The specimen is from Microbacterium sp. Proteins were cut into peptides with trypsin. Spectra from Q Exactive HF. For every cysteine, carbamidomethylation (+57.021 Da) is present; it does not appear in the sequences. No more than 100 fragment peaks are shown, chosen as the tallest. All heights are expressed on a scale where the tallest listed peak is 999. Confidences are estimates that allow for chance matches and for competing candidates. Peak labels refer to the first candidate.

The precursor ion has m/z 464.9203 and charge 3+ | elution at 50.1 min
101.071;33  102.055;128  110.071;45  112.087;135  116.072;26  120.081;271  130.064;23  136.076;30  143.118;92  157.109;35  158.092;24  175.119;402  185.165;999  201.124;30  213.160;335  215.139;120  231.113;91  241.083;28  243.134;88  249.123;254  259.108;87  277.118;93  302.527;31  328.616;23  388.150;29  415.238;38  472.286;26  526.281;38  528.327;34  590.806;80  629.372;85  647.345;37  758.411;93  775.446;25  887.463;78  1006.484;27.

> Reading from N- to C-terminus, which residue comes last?
Arginine (R).

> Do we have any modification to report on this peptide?
Modifications to report: none.

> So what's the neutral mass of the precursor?
The neutral mass is 1391.739 Da, from (m/z − 1.00728) × 3.

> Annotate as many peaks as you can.
175.119 -> y1 +R, 775.446 -> y6, 526.281 -> y8(2+) +FE, 590.806 -> y9(2+) +E, 647.345 -> y10(2+) +L, 213.160 -> b2 +VL, 157.109 -> y1-H2O, 158.092 -> y1-NH3, 415.238 -> y3-NH3, 528.327 -> y4-NH3, 629.372 -> y5-NH3, 758.411 -> y6-NH3, 887.463 -> y7-NH3, 185.165 -> a2, 215.139 -> internal TL, 243.134 -> internal LE, 249.123 -> internal EF-CO, 259.108 -> internal EF-H2O, 277.118 -> internal EF, 472.286 -> internal TLTR, 102.055 -> imm. E, 112.087 -> imm. R-NH3, 120.081 -> imm. F

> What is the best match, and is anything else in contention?
VLEFEETLTRR - 99%

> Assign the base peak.
m/z: 185.165 | Ion: a2 | Description: the first 2 residues (VL), charge 1+, minus CO

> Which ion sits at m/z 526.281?
mz=526.281; ion=y8(2+); description=the last 8 residues (FEETLTRR), charge 2+

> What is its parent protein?
Cell division initiation protein (MLI01_26730, A0A4Y4B7L8, Microbacterium maritypicum), residues 278 to 288; number of other genes with the same peptide: 3.

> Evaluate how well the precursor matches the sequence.
Using the theoretical m/z of 464.9209, one obtains an error of -1.3 ppm.